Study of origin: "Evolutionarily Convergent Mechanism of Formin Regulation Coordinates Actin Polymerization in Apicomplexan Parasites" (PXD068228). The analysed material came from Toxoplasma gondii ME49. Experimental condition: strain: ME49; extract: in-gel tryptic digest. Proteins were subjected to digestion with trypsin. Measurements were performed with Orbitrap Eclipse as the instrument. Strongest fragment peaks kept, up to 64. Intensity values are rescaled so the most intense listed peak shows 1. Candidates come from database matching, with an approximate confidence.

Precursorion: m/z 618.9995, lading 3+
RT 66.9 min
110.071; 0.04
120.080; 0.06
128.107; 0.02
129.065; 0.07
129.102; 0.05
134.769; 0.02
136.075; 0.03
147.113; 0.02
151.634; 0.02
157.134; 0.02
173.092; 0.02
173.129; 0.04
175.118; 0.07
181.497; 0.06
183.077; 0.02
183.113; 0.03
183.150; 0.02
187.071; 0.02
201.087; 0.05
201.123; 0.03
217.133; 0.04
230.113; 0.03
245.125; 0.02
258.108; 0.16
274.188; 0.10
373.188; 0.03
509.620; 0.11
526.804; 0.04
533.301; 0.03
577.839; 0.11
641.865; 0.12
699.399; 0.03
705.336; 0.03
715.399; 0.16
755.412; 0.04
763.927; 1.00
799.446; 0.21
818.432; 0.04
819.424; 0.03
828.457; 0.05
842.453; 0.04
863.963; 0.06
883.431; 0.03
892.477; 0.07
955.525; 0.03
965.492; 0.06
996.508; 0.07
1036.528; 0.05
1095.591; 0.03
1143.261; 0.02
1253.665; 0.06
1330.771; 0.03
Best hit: AGEAPFQGLRPGSIAEVR
Conf.: 0.99
Alternatives: none close
Monoisotopic mass: 1853.9748 Da; Precursor mass error: +1.0 ppm; Intensity explained: 72%; From protein: Pre-rRNA processing protein (TGME49_225125, S8GF05); Protein positions: 1744-1761; Species: Toxoplasma gondii; Observed mass: 1853.977 Da; Residues whose order the peaks leave open: G8-R10, P11-E16
Annotated peaks: 175.118 = y1+ +R; 274.188 = y2+ +V; 828.457 = y8+; 577.839 = y11++ +GLR; 641.865 = y12++ +Q; 715.399 = y13++ +F; 763.927 = y14++ +P; 799.446 = y15++ +A; 533.301 = y15+++; 863.963 = y16++ +E; 892.477 = y17++ +G; 129.065 = b2+ +AG; 258.108 = b3+ +E; 755.412 = y14-NH3++; 230.113 = a3+; 173.092 = internal-EA-CO; 173.129 = internal-SI-CO; 183.077 = internal-EA-H2O; 183.113 = internal-SI-H2O; 187.071 = internal-GE; 201.087 = internal-EA; 201.123 = internal-SI; 373.188 = internal-PFQ; 699.399 = internal-PFQGLR; 120.080 = Imm-F